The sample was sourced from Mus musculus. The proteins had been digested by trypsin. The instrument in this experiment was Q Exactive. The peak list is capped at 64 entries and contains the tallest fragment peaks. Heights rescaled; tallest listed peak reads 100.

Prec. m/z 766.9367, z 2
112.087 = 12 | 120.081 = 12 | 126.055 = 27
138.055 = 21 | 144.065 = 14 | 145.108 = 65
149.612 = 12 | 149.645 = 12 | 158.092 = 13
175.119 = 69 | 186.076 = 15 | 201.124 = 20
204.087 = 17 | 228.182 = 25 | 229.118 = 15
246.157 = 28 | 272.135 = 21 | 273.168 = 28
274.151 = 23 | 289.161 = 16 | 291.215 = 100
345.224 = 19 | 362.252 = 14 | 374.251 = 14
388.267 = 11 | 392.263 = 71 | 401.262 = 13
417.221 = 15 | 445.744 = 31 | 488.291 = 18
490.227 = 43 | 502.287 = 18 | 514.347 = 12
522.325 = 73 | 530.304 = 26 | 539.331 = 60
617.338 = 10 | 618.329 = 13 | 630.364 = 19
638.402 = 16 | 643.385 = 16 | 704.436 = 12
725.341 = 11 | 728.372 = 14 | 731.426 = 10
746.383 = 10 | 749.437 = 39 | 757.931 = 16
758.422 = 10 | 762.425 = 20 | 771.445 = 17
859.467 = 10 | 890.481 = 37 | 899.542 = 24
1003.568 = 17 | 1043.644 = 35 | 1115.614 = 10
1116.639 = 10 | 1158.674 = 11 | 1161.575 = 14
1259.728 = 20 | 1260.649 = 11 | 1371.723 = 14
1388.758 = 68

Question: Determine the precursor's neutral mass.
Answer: From (m/z − 1.00728) × 2 we get 1531.859 Da.

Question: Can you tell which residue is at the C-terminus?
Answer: R (arginine).

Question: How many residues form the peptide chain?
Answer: 10 residues in total.

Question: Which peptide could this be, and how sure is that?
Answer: [iTRAQ4plex]-ETDK[iTRAQ4plex]QILQNR [99%]

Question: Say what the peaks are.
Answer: y7 2+ at 522.325 | y1 at 175.119 | cleaved tag at 145.108 | b3 at 490.227 | b5 at 890.481 | y7 at 1043.644 | b5 2+ at 445.744 | a1 at 246.157 | y4 at 530.304 | b1 at 274.151 | y2-NH3 at 272.135 | b4 at 762.425 | y9 at 1259.728 | y9 2+ at 630.364 | b6 2+ at 502.287 | b6 at 1003.568 | y6 at 771.445 | y5 at 643.385 | prec-H2O 2+ at 757.931 | y2 at 289.161 | y3 at 417.221 | y1-NH3 at 158.092 | Imm-R-NH3 at 112.087 | internal K[iTRAQ4plex]QI at 514.347 | y8 at 1158.674 | prec-NH3 2+ at 758.422 | internal TDK[iTRAQ4plex]Q at 617.338 | b7 at 1116.639

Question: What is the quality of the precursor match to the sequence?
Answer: We calculate m/z 766.9354, so the error is +1.7 ppm.

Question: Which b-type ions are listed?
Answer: b1, b3, b4, b5, b6 and b7.